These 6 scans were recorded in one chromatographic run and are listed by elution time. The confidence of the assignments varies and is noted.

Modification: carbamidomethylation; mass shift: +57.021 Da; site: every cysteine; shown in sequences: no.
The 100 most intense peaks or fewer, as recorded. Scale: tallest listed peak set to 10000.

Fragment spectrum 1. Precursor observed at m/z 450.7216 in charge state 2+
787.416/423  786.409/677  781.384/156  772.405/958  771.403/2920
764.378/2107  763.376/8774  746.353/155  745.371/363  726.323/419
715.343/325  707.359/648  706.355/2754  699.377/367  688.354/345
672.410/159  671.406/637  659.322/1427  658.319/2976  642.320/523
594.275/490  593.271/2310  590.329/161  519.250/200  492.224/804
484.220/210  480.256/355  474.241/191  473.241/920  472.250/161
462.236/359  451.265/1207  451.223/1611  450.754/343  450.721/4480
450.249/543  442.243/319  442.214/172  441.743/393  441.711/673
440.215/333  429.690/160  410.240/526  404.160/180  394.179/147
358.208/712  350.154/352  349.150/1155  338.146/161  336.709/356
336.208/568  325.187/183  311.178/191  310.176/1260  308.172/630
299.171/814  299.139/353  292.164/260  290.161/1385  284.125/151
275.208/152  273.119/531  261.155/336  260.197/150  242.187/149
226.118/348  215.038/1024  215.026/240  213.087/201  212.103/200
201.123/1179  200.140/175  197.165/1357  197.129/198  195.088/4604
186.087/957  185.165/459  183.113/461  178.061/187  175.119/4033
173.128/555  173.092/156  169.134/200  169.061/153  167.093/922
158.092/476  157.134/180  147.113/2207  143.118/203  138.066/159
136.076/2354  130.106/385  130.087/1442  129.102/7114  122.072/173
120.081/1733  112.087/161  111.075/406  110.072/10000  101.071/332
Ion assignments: 175.119 y1 +R; 492.224 y4 +AMD; 593.271 y5 +T; 706.355 y6 +L; 763.376 y7 +G; 195.088 b2 +HG; 308.172 b3 +L; 480.256 b5 +TA; 726.323 b7 +MD; 158.092 y1-NH3; 273.119 y2-NH3; 404.160 y3-NH3; 745.371 y7-H2O; 746.353 y7-NH3; 290.161 b3-H2O; 167.093 a2; 441.711 precursor-H2O(2+); 450.721 precursor(2+); 173.092 int TA; 110.072 immonium H; 112.087 immonium R-NH3; 111.075 immonium H M+1; 442.214 precursor-H2O(2+) M+1; 451.223 precursor(2+) M+1; 594.275 y5 M+1; 707.359 y6 M+1; 764.378 y7 M+1
Possible sequences:
- HGLTAMDR, probability 0.99
Modified residues: none; Explained intensity: 50%

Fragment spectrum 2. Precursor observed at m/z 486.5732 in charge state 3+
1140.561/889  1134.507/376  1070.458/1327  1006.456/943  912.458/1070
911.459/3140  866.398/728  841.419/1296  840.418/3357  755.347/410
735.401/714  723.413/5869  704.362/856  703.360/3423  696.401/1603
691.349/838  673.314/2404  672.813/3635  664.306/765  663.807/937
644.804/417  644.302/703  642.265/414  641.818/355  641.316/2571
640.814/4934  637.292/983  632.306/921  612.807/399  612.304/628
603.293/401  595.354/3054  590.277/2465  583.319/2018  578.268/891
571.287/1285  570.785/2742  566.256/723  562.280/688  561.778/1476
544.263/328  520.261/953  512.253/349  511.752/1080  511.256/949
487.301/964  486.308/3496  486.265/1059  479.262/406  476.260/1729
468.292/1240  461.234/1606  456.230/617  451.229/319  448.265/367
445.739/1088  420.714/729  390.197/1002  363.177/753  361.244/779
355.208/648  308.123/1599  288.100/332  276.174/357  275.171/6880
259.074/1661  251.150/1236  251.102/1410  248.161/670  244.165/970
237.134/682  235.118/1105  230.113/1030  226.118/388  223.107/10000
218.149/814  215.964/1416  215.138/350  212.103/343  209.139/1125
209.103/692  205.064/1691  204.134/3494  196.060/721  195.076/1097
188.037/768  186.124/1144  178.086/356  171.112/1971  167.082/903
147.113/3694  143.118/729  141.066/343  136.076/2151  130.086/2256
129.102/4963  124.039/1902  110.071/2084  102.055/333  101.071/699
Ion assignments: 147.113 y1 +K; 204.134 y2 +G; 275.171 y3 +A; 390.197 y4 +D; 461.234 y5 +A; 590.277 y6 +E; 703.360 y7 +L; 840.418 y8 +H; 420.714 y8(2+); 911.459 y9 +A; 456.230 y9(2+); 520.261 y10(2+) +Q; 1140.561 y11 +T; 570.785 y11(2+); 644.302 y12(2+) +M(ox); 672.813 y13(2+) +G; 171.112 b2 +IG; 755.347 b7; 129.102 y1-H2O; 130.086 y1-NH3; 186.124 y2-H2O; 511.256 y10-H2O(2+); 511.752 y10-NH3(2+); 561.778 y11-H2O(2+); 612.304 y12-CH4SO(2+); 640.814 y13-CH4SO(2+); 663.807 y13-H2O(2+); 691.349 b7-CH4SO; 143.118 a2; 451.229 int AHLE; 101.071 immonium Q; 102.055 immonium E; 110.071 immonium H; 276.174 y3 M+1; 512.253 y10-NH3(2+) M+1; 562.280 y11-H2O(2+) M+1; 571.287 y11(2+) M+1; 612.807 y12-CH4SO(2+) M+1; 641.316 y13-CH4SO(2+) M+1; 641.818 y13-CH4SO(2+) M+2; 644.804 y12(2+) M+1; 664.306 y13-H2O(2+) M+1; 673.314 y13(2+) M+1; 704.362 y7 M+1; 841.419 y8 M+1; 912.458 y9 M+1
Possible sequences:
- IGM(ox)TQAHLEADAGK, probability 0.99
Modified residues: oxidation on M3; Explained intensity: 53%
Likely also present: SYGAPHITK (2+), giving 248.161 y2; 251.102 b2; 308.123 b3; 361.244 y3; 595.354 y5; 723.413 y7

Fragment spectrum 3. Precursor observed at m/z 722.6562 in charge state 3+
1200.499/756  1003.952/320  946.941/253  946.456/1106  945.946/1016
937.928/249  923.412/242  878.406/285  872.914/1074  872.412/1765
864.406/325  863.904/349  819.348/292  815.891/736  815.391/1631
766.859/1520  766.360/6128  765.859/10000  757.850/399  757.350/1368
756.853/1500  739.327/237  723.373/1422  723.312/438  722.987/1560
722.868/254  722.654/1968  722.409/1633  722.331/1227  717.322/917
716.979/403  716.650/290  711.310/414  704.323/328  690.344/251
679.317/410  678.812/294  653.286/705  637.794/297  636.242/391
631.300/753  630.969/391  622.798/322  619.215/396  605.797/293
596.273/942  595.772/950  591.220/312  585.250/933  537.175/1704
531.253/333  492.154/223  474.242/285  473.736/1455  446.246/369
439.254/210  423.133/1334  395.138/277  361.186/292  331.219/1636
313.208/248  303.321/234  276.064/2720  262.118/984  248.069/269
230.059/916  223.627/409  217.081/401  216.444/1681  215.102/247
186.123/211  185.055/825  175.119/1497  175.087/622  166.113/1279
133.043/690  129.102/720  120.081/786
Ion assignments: 175.119 y1 +R; 331.219 y2 +R; 166.113 y2(2+); 446.246 y3 +D; 223.627 y3(2+); 473.736 y8(2+); 531.253 y9(2+) +D; 595.772 y10(2+) +E; 653.286 y11(2+) +D; 765.859 y13(2+) +PK; 815.391 y14(2+) +V; 872.412 y15(2+) +N; 945.946 y16(2+) +F; 630.969 y16(3+); 276.064 b2 +CD; 423.133 b3 +F; 537.175 b4 +N; 636.242 b5 +V; 313.208 y2-H2O; 756.853 y13-H2O(2+); 863.904 y15-NH3(2+); 619.215 b5-NH3; 133.043 a1; 248.069 a2; 395.138 a3; 716.650 precursor-H2O(3+); 722.654 precursor(3+); 217.081 int TD; 262.118 int FN; 361.186 int FNV; 585.250 int PKDED; 120.081 immonium F; 474.242 y8(2+) M+1; 596.273 y10(2+) M+1; 631.300 y16(3+) M+1; 716.979 precursor-H2O(3+) M+1; 722.987 precursor(3+) M+1; 757.350 y13-H2O(2+) M+1; 757.850 y13-H2O(2+) M+2; 766.360 y13(2+) M+1; 766.859 y13(2+) M+2; 815.891 y14(2+) M+1; 864.406 y15-NH3(2+) M+1; 872.914 y15(2+) M+1; 946.456 y16(2+) M+1
Possible sequences:
- CDFNVPKDEDGNITDDRR, probability 0.99
Modified residues: only the fixed ones; Explained intensity: 76%

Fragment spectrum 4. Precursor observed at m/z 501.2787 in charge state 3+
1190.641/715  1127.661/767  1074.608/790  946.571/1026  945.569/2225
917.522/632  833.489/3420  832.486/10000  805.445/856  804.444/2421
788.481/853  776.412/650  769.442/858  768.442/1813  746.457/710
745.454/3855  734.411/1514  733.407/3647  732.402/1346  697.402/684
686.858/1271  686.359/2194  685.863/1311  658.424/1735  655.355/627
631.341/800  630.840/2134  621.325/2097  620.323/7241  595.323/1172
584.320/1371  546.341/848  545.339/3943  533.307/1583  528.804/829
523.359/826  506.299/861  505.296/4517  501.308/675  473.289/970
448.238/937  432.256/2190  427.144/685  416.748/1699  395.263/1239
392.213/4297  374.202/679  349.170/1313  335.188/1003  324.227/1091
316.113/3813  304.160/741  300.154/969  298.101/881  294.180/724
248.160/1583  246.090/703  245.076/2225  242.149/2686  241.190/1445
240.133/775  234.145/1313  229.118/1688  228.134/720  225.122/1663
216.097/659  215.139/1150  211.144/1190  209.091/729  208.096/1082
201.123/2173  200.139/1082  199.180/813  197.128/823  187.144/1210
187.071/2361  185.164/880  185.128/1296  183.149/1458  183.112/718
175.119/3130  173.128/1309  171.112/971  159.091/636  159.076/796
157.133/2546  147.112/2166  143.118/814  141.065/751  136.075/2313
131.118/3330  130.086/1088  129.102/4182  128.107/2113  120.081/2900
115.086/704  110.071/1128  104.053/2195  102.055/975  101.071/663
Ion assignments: 175.119 y1 +R; 304.160 y2 +E; 432.256 y3 +K; 545.339 y4 +I; 658.424 y5 +I; 745.454 y6 +S; 832.486 y7 +S; 416.748 y7(2+); 945.569 y8 +I; 473.289 y8(2+); 1074.608 y9 +E; 595.323 y10(2+) +D; 630.840 y11(2+) +A; 242.149 b2 +LQ; 528.804 y9-H2O(2+); 685.863 y12-H2O(2+); 686.359 y12-NH3(2+); 225.122 b2-NH3; 655.355 b12-H2O(2+); 298.101 int ADE-H2O; 316.113 int ADE; 101.071 immonium Q; 102.055 immonium E; 546.341 y4 M+1; 631.341 y11(2+) M+1; 686.858 y12-NH3(2+) M+1; 746.457 y6 M+1; 833.489 y7 M+1; 946.571 y8 M+1
Possible sequences:
- LQADEISSIIKER, probability 0.55
- IQADEISSIIKER, probability 0.45

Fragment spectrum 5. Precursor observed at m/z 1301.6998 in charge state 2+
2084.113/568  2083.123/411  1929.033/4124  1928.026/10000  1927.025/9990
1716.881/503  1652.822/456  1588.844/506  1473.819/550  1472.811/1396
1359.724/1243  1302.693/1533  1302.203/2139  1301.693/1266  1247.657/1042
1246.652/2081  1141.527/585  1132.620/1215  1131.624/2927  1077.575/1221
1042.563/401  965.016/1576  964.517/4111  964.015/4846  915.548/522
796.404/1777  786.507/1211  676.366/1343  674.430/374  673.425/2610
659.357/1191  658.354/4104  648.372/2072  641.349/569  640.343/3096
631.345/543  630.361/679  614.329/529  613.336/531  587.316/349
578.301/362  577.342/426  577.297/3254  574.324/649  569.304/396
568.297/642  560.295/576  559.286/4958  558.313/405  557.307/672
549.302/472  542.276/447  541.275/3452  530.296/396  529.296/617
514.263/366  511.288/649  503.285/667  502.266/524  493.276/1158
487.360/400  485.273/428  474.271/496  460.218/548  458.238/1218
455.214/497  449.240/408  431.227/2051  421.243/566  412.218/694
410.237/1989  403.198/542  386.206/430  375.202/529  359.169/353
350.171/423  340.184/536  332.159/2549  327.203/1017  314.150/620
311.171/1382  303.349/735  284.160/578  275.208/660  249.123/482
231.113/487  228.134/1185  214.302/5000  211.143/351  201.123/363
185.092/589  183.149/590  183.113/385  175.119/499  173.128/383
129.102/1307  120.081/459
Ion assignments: 275.208 y2 +KK; 487.360 y4 +IV; 673.425 y6 +GE; 786.507 y7 +I; 915.548 y8 +E; 1131.624 y10 +SE; 1246.652 y11 +D; 1359.724 y12 +L; 1472.811 y13 +L; 1716.881 y15 +ED; 1927.025 y17 +PI; 964.015 y17(2+); 2083.123 y19 +GV; 1077.575 y20(2+) +A; 249.123 b2 +FT; 350.171 b3 +T; 449.240 b4 +V; 577.297 b6 +AG; 676.366 b7 +V; 129.102 y1-H2O; 231.113 b2-H2O; 332.159 b3-H2O; 431.227 b4-H2O; 502.266 b5-H2O; 559.286 b6-H2O; 658.354 b7-H2O; 421.243 a4; 549.302 a6; 648.372 a7; 1301.693 precursor(2+); 173.128 int TV-CO; 183.113 int TV-H2O; 183.149 int PI-CO; 201.123 int TV; 211.143 int PI; 228.134 int VAG; 327.203 int VAGV; 340.184 int PIE; 455.214 int PIED; 568.297 int PIEDL; 120.081 immonium F; 569.304 int PIEDL M+1; 578.301 b6 M+1; 659.357 b7-H2O M+1; 674.430 y6 M+1; 964.517 y17(2+) M+1; 965.016 y17(2+) M+2; 1132.620 y10 M+1; 1247.657 y11 M+1; 1302.203 precursor(2+) M+1; 1473.819 y13 M+1; 1928.026 y17 M+1; 1929.033 y17 M+2; 2084.113 y19 M+1
Possible sequences:
- FTTVAGVPIEDLLDSEEIGEIVKK, probability 0.99
Modified residues: none; Explained intensity: 70%

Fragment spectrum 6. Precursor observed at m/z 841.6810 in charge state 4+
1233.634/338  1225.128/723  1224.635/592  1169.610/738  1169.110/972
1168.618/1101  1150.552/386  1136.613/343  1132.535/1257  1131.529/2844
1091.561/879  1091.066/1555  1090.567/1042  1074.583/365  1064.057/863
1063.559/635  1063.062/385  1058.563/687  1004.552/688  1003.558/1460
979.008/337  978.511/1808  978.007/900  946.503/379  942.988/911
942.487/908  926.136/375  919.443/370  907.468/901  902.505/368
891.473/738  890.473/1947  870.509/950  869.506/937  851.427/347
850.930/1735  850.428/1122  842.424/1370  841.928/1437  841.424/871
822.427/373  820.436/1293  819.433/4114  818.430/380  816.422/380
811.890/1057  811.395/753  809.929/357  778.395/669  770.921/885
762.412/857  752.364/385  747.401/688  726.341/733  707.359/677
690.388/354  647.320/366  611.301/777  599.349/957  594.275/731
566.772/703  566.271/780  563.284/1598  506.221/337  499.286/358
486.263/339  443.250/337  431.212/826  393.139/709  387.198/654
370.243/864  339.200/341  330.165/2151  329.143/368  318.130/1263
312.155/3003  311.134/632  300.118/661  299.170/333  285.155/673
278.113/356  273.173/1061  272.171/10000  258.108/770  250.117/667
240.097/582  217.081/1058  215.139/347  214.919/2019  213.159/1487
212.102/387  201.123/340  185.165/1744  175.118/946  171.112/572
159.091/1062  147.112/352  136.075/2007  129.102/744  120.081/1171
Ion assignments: 147.112 y1 +K; 563.284 y5; 770.921 y14(2+); 1090.567 y19(2+); 1168.618 y21(2+) +GV; 217.081 b2 +DT; 330.165 b3 +L; 443.250 b4 +I; 129.102 y1-H2O; 201.123 y2-NH3; 499.286 y5-CH4SO; 919.443 y8-NH3; 762.412 y14-NH3(2+); 1058.563 y19-CH4SO(2+); 1136.613 y21-CH4SO(2+); 312.155 b3-H2O; 120.081 immonium F; 136.075 immonium Y; 1091.066 y19(2+) M+1; 1091.561 y19(2+) M+2; 1169.110 y21(2+) M+1; 1169.610 y21(2+) M+2
Possible sequences:
- DTLIEQAEQGVDYFTIHAGLLLHHVPM(ox)TAK, probability 0.90
Modified residues: oxidation on M27; Explained intensity: 23%

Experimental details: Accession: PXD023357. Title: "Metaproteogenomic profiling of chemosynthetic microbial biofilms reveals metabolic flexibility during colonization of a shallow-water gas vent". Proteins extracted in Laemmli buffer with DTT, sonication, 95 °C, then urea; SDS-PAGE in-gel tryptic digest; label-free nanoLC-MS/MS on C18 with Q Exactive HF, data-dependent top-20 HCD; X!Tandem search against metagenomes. The sample: organism: microbial mat metagenome (Epsilon- and Gammaproteobacteria); material: filamentous microbial biofilm; setting: shallow-water marine gas vent, about 3 m depth; extract: total protein, Laemmli buffer and urea, in-gel trypsin digest; method: label-free nanoLC-MS/MS, C18, Q Exactive HF, data-dependent acquisition. The peptides come from proteins digested with trypsin.